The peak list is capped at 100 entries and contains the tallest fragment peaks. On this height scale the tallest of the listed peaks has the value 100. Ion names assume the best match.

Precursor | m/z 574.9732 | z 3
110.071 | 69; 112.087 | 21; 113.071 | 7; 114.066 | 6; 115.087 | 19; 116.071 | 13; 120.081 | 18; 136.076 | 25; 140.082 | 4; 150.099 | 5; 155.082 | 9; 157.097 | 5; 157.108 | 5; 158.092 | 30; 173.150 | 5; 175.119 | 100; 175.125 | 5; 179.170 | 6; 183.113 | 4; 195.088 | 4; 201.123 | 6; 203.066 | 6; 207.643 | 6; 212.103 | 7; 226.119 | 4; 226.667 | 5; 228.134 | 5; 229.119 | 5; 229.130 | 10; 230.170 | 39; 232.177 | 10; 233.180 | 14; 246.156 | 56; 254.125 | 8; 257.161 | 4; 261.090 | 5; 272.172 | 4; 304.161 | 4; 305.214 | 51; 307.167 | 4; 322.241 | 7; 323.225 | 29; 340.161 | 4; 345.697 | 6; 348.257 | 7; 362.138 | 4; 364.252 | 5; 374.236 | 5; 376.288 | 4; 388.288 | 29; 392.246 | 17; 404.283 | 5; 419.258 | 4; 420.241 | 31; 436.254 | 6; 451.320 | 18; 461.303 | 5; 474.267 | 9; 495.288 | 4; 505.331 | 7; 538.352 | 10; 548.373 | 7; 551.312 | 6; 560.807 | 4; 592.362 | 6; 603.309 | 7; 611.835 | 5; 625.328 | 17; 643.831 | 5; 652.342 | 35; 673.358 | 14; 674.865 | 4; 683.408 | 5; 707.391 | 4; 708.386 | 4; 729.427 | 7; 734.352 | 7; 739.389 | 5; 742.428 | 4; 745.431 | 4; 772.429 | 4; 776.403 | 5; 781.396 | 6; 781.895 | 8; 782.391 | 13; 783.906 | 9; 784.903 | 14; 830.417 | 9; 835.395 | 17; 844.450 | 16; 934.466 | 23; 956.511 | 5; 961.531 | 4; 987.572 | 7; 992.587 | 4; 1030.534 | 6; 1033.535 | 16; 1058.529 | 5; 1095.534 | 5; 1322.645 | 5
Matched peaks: immonium R-NH3 = 112.09 | y1-H2O = 157.11 | y1-NH3 = 158.09 | y1 = 175.12 | y2-NH3 = 229.13 | y2 = 246.16 | intact tag = 305.21 | b3^2+ = 345.70 | internal TME = 362.14 | a1 = 392.25 | b1 = 420.24 | b5-NH3^2+ = 436.25 | y4 = 474.27 | b6^2+ = 495.29 | b7^2+ = 560.81 | y5 = 603.31 | b8^2+ = 625.33 | y11-NH3^2+ = 643.83 | y11^2+ = 652.34 | b3-NH3 = 673.36 | b9^2+ = 674.87 | y6 = 734.35 | b10^2+ = 739.39 | b4-NH3 = 772.43 | y7 = 835.40 | y8 = 934.47 | y9 = 1033.54
Peptide call: (+304.21)-DNRVVTMEVEAR
ID confidence: 99%
Close rivals: none
Protein match: Copine-1 (CPNE1, Q99829) | Protein positions: 136-147 | Organism: Homo sapiens | Residues the ladder does not order: N2-R3

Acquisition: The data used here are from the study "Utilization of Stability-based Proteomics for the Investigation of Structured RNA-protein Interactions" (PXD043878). The biological material was derived from Homo sapiens. Sample conditions: strain: LNCaP; material: nuclear lysate. Protein digestion was performed with trypsin. Mass spectrometer Orbitrap Exploris 480, fragmentation HCD.